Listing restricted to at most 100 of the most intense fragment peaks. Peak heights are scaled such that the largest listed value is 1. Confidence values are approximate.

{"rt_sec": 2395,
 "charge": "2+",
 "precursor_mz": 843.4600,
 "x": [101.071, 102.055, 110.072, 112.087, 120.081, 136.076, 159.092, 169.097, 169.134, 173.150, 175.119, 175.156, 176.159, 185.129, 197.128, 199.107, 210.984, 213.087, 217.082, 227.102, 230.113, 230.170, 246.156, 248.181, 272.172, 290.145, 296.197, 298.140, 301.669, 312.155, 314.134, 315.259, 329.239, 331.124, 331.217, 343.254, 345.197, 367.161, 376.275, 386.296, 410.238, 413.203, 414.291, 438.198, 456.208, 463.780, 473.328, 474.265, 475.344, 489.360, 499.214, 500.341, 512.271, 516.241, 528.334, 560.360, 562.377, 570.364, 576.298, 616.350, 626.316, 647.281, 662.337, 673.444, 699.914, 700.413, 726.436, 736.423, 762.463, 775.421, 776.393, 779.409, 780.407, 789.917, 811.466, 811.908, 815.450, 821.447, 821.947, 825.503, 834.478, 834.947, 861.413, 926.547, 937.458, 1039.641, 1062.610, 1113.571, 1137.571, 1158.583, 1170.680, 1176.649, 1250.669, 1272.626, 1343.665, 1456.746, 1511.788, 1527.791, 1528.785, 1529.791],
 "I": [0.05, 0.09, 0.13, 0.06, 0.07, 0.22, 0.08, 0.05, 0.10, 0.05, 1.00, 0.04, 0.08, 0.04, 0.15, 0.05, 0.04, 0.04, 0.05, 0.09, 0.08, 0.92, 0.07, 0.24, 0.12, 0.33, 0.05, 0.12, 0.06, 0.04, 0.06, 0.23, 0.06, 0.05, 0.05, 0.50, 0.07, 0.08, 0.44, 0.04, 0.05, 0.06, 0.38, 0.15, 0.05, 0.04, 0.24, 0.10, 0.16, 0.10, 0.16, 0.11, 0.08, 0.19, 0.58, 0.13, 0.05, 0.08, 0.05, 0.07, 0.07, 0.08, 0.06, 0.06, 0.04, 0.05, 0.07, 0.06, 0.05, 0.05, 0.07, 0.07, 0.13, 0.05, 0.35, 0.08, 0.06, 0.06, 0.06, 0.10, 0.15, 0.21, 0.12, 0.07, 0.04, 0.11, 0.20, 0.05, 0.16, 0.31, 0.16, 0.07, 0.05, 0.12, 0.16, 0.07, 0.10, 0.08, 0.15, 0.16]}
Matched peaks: imm E 102.055; imm R-NH3 112.087; y1+ 175.119; whole tag 230.170; y2+ 290.145; a1+ 315.259; b1+ 343.254; a2+ 386.296; b2+ 414.291; y4-NH3+ 499.214; a3+ 500.341; y4+ 516.241; b3+ 528.334; y5+ 647.281; b5+ 726.436; b6+ 825.503; precursor-NH3++ 834.947; y7+ 861.413; b7+ 926.547; b8+ 1039.641; y10+ 1158.583; b9+ 1170.680; y11+ 1272.626; y12+ 1343.665; b12+ 1511.788
Candidate: (tmt)-LANPTVTLMPEDR
Conf.: 0.99
Not ruled out: none found
Theoretical neutral mass: 1684.9021 Da
Precursor error: +2.0 ppm
Bond coverage: 10 of 12
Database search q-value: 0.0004
Specificity: one end was not made by the enzyme

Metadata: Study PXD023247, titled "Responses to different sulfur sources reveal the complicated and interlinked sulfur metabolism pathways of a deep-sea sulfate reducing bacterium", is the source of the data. The sample derives from Oceanidesulfovibrio marinus. Recorded for this sample: run type: fraction series; strain: CS1; material: cells. Protease for the digest: trypsin. Tandem mass spectra were obtained on Q Exactive Plus by means of HCD fragmentation.